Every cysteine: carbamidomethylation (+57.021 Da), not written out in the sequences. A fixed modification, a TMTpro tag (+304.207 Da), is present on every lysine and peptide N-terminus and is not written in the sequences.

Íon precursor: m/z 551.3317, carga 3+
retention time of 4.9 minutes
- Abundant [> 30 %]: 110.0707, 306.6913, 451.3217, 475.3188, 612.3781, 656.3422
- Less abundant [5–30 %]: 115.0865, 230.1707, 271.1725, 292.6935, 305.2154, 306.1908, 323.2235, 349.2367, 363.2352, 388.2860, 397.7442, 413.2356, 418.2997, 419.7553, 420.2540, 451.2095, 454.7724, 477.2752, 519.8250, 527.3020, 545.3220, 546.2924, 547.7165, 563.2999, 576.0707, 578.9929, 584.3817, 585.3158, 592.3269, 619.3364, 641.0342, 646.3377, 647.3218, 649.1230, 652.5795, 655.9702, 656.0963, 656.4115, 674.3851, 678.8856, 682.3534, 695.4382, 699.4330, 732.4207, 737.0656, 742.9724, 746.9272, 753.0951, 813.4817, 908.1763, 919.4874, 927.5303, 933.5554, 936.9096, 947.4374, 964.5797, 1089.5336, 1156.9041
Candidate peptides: {"LGHLNNFTK": "98%"}
Mods: only the fixed ones
Chemical formula: C63[13C]14H124N16[15N]4O19
Theoretical neutral mass: 1650.9703 Da
Error: +1.8 ppm
Explained intensity: 48%
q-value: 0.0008
Precursor neutral mass: 1650.973 Da
Ions assigned: immonium H = 110.0707, intact tag = 305.2154, b3++ = 306.6913, b4++ = 363.2352, b1 = 418.2997, b5++ = 420.2540, y1 = 451.3217, b2 = 475.3188, b6++ = 477.2752, precursor-H2O+++ = 545.3220, a3 = 584.3817, b8-H2O++ = 592.3269, b3 = 612.3781, y3 = 699.4330, y4 = 813.4817, y5 = 927.5303

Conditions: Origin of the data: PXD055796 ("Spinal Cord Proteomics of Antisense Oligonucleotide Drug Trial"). In terms of species, the sample is from Homo sapiens. Proteins were subjected to digestion with trypsin. Peptides were fragmented with HCD and the spectra were recorded on Orbitrap Astral.